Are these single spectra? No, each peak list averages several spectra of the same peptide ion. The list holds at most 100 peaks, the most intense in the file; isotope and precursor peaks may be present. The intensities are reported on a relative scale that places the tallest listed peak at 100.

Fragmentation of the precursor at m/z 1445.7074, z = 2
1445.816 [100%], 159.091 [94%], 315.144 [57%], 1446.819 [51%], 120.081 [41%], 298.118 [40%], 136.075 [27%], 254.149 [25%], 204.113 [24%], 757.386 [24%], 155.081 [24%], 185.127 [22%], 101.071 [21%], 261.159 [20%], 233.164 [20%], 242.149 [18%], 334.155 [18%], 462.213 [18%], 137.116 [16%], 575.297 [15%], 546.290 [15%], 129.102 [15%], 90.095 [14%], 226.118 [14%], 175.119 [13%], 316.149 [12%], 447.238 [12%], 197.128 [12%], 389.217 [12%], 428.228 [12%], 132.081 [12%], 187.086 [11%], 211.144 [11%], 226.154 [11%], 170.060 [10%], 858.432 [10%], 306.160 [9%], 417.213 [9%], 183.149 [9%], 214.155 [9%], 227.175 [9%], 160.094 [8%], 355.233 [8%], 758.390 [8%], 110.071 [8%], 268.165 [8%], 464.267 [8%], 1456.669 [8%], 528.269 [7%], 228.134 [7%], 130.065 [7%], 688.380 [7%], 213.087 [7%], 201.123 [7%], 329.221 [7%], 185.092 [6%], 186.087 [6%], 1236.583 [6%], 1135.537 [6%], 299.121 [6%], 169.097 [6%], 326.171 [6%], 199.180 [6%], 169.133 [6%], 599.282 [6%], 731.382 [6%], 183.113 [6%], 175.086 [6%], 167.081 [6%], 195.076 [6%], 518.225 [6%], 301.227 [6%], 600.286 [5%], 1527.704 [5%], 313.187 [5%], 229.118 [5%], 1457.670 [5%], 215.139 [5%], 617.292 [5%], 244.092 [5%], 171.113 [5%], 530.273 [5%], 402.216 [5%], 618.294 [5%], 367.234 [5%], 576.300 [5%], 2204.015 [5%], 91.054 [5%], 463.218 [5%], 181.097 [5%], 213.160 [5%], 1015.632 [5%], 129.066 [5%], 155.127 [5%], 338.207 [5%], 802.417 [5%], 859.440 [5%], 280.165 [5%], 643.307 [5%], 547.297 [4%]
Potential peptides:
1) LFWQLPGVYSTAAGYTGGYTPNPTYR[+10.0083]: 99%
Mods: a heavy SILAC label on R26 | Elemental formula: C130[13C]6H190N28[15N]4O38 | Monoisotopic mass: 2889.4001 Da | Share of listed intensity explained: 38% | Protein match: Peptide methionine sulfoxide reductase MsrA (msrA, P0A744) | Organism: Escherichia coli | Stretches of unproven order: L1-F2, P6-A12, G14-Y15, G17-Y19, P21-N22, P23-Y25
Ions assigned: 101.071 = imm. Q; 120.081 = imm. F; 136.075 = imm. Y; 159.091 = imm. W; 160.094 = imm. W isotope; 185.127 = y1+; 233.164 = a2+; 254.149 = int PGV; 261.159 = b2+; 268.165 = int LPG; 367.234 = int LPGV; 417.213 = int PGVY; 428.228 = int WQL; 447.238 = b3+; 462.213 = int FWQ; 463.218 = int FWQ isotope; 546.290 = y4+; 547.297 = a4+; 575.297 = b4+; 576.300 = b4+ isotope; 643.307 = y5-NH3+; 688.380 = b5+; 757.386 = y6+; 758.390 = y6+ isotope; 858.432 = y7+; 859.440 = y7+ isotope; 1135.537 = y10+; 1236.583 = y11+; 1456.669 = y13+; 1457.670 = y13+ isotope; 1527.704 = y14+

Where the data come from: Sample origin: Escherichia coli. Spectra were acquired by HCD fragmentation.